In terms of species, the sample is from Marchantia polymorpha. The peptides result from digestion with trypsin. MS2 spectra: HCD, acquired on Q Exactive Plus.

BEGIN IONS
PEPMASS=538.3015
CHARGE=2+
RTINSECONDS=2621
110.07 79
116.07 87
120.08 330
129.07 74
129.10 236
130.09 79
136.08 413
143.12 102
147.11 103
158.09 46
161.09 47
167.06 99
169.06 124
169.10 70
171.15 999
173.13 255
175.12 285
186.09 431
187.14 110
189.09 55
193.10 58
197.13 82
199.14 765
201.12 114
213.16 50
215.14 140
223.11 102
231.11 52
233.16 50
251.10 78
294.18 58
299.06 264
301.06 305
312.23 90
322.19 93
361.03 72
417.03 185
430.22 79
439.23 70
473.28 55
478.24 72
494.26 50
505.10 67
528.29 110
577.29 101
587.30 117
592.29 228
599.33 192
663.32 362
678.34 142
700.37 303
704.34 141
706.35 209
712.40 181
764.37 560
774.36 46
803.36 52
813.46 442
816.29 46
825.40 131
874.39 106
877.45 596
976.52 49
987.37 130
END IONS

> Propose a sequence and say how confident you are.
VVLTANGVM(ox)R
Conf.: firm, 99%

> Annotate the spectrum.
171.15 a2 | 199.14 b2 | 877.45 y8 | 764.37 y7 | 813.46 y8-CH4SO | 663.32 y6 | 700.37 y7-CH4SO | 175.12 y1 | 592.29 y5 | 599.33 y6-CH4SO | 528.29 y5-CH4SO | 312.23 b3 | 430.22 y8-H2O²⁺ | 478.24 y4 | 439.23 y8²⁺ | 976.52 y9 | 158.09 y1-NH3

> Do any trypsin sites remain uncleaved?
No, none.

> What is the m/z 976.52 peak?
m/z 976.52 is due to y9, that is, the last 9 residues (VLTANGVMR), charge 1+.

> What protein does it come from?
acetate--CoA ligase (AXG93_1793s1250, A0A176WHU6), residues 365 to 374 (shared; other genes: 1).

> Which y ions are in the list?
y1, y4, y5, y6, y7, y8 and y9.